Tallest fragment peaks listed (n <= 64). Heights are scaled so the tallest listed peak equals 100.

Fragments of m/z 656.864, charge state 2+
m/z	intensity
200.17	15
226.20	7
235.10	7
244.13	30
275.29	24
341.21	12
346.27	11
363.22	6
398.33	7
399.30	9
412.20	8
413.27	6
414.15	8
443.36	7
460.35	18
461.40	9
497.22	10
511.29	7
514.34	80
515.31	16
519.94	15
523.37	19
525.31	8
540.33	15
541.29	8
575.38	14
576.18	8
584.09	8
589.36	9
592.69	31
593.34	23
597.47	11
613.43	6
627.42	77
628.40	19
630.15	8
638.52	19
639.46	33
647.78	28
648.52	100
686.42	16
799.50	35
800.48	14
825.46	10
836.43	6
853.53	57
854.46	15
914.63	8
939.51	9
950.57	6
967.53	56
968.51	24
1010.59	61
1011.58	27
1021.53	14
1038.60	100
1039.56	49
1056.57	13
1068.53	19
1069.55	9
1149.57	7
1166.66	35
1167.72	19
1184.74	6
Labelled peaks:
275.29: y2 +KK
346.27: y3 +A
460.35: y4 +N
589.36: y5 +E
686.42: y6 +P
799.50: y7 +L
914.63: y8 +D
399.30: b3 +RLE
514.34: b4 +D
627.42: b5 +L
853.53: b7 +PE
967.53: b8 +N
1038.60: b9 +A
519.94: b9++
1166.66: b10 +K
584.09: b10++
443.36: y4-NH3
497.22: b4-NH3
836.43: b7-NH3
950.57: b8-NH3
1021.53: b9-NH3
1149.57: b10-NH3
647.78: precursor-H2O++
515.31: b4 M+1
628.40: b5 M+1
800.48: y7 M+1
854.46: b7 M+1
968.51: b8 M+1
1039.56: b9 M+1
1167.72: b10 M+1
Peptide candidates:
1) RLEDLPENAKK | 99%
Mods: none
Observed mass: 1311.713 Da

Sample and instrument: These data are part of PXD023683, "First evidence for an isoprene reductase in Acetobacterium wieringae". Sample conditions: organism: enrichment culture (Acetobacterium wieringae and Comamonas sp.); material: cells; medium: H2/bicarbonate minimal medium; treatment: isoprene; time: 10 days. The proteins underwent trypsin digestion. These are HCD spectra acquired on Orbitrap Fusion Lumos. The fragment scans are low resolution (about ±0.5 m/z).